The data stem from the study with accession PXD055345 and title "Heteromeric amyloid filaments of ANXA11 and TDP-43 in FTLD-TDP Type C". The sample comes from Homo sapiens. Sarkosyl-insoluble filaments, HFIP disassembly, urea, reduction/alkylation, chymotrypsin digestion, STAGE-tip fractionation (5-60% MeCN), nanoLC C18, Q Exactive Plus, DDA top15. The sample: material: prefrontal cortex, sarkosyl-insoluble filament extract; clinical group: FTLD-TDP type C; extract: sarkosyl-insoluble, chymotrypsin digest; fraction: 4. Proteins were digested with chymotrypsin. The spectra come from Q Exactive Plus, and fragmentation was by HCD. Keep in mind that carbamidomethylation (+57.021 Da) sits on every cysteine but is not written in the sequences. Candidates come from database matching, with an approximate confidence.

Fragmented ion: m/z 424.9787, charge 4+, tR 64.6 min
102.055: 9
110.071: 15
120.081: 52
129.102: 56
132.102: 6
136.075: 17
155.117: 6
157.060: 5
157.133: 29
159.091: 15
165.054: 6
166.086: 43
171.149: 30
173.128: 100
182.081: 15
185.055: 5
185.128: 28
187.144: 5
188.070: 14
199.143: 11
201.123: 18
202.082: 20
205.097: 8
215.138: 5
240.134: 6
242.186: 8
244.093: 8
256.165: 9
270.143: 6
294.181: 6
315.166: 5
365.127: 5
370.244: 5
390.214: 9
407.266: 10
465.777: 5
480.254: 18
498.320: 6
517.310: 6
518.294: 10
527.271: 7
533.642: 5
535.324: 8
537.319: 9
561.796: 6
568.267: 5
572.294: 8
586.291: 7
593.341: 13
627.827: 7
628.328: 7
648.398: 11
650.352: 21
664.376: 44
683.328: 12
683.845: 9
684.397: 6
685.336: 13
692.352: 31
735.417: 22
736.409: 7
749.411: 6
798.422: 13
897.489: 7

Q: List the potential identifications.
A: ISIEDNKVLGTHKGW
Estimated probability: 0.99

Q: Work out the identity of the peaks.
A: Imm-E (102.055) | Imm-H (110.071) | Imm-W (159.091) | a2+ (173.128) | b2+ (201.123) | y1+ (205.097) | y3+ (390.214) | y4+ (527.271) | y10-NH3++ (561.796) | y11++ (627.827) | y5+ (628.328) | y12-NH3++ (683.845) | y6+ (685.336) | y12++ (692.352) | y7+ (798.422) | y8+ (897.489)

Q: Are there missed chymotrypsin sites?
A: 1 left uncut: after L9.

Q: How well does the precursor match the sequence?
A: Referenced to the computed m/z of 424.9809, the error is -5.1 ppm.